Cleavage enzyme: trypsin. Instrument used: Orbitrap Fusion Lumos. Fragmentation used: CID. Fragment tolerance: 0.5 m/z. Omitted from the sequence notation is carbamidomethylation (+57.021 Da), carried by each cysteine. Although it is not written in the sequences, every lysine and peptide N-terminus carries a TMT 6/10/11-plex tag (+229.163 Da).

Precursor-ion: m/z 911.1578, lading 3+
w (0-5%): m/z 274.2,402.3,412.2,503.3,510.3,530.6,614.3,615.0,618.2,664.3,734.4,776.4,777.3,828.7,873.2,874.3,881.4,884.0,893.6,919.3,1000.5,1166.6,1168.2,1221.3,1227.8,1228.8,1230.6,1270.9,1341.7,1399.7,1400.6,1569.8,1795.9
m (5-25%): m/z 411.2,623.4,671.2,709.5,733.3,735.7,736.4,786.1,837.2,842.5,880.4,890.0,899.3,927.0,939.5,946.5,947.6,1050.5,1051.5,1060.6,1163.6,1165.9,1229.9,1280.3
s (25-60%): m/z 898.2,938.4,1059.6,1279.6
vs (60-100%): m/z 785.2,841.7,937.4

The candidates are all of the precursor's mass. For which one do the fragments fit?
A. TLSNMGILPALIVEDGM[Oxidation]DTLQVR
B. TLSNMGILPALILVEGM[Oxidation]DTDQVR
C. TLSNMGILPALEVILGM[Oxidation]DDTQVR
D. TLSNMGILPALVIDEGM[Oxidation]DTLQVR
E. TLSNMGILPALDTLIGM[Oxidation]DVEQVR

Candidate C.

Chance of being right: 0.99
Peak annotations: 785.2: b13++ | 937.4: y8 | 841.7: b14++ | 1059.6: b8 | 938.4: y8 isotope | 1279.6: b22++ | 898.2: b15++ | 1060.6: b8 isotope | 735.7: b12++ | 880.4: y7 | 946.5: b7 | 1050.5: y9 | 1229.9: b21++ | 671.2: b11++ | 1051.5: y9 isotope | 733.3: y6 | 947.6: b7 isotope | 837.2: y15++ | 1163.6: y10 | 274.2: y2 | 881.4: y7 isotope | 503.3: y4 | 919.3: y8-H2O | 893.6: y16++ | 1227.8: b10 | 1228.8: b10 isotope | 734.4: y6 isotope | 402.3: y3 | 618.2: y5 | 776.4: b5